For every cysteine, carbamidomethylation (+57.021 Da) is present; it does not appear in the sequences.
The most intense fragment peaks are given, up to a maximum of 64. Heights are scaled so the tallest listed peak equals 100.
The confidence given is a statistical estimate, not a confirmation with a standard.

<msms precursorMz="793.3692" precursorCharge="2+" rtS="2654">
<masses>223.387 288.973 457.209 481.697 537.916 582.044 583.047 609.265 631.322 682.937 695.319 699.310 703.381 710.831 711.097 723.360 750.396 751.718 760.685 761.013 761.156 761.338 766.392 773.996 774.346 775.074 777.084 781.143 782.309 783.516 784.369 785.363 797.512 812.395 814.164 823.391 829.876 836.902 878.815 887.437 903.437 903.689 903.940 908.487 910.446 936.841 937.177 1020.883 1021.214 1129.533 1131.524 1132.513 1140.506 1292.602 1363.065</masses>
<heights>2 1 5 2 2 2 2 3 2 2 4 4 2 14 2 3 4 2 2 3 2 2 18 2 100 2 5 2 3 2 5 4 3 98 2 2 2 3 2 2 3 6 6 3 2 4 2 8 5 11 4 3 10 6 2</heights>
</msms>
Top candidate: GIEHDFIPGYYQF
Probability: 85%
Could also be: another sequence or form - 15%
PTMs: none | Monoisotopic mass: 1584.7249 Da | Intensity explained: 64% | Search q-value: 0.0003 | Cleavage: one end was not made by the enzyme | Order not fixed by the main ion series: G1-F6, P8-Y10
Ions assigned: 457.209 [y3+]; 774.346 [y6+]; 887.437 [y7+]; 699.310 [b6+]; 812.395 [b7+]; 1129.533 [b10+]; 1292.602 [b11+]; 710.831 [b12++]; 1131.524 [y9-H2O+]; 784.369 [parent-H2O++]; 609.265 [int(PGYYQ)]

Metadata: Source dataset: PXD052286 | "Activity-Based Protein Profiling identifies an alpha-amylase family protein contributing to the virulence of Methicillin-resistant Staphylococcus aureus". Organism: Staphylococcus aureus. Sample details: strain: USA300 JE2; material: cells; medium: tryptic soy agar with 100 mM MgCl2; time: 24 h growth; extract: streptavidin enrichment of probe-labelled proteins. Cleaved with trypsin. Fragment spectra were generated by CID and measured on LTQ Orbitrap.